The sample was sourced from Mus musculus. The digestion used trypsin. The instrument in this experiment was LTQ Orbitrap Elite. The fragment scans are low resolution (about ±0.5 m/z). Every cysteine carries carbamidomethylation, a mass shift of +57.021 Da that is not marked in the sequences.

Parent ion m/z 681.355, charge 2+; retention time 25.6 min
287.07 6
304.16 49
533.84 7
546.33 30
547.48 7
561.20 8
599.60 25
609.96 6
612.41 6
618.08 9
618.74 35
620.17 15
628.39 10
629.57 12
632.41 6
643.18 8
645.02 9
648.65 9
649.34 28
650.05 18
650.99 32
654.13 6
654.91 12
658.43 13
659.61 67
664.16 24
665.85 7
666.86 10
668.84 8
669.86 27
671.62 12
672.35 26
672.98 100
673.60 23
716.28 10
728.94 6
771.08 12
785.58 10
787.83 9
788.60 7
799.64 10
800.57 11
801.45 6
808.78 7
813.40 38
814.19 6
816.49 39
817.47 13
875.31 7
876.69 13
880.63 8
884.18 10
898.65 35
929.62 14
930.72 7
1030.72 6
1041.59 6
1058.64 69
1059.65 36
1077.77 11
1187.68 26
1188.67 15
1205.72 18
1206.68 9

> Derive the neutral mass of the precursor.
1360.695 Da, i.e. (m/z − 1.00728) × 2.

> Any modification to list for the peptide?
No modification to report.

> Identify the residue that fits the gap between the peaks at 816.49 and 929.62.
The interval measures 113.13 and matches leucine or isoleucine (L/I), residue mass 113.08.

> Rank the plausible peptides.
RQTTTVELEER (confidence 99%)

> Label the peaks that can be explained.
  304.16 y2+
  546.33 y4+
  547.48 y4+ isotope
  658.43 y5-NH3+
  672.35 p-H2O++
  816.49 b7+
  817.47 b7+ isotope
  929.62 b8+
  930.72 b8+ isotope
  1030.72 a9+
  1041.59 b9-NH3+
  1058.64 b9+
  1059.65 b9+ isotope
  1077.77 y9+
  1187.68 b10+
  1205.72 y10+
  1206.68 y10+ isotope

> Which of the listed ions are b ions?
b7, b8, b9 and b10.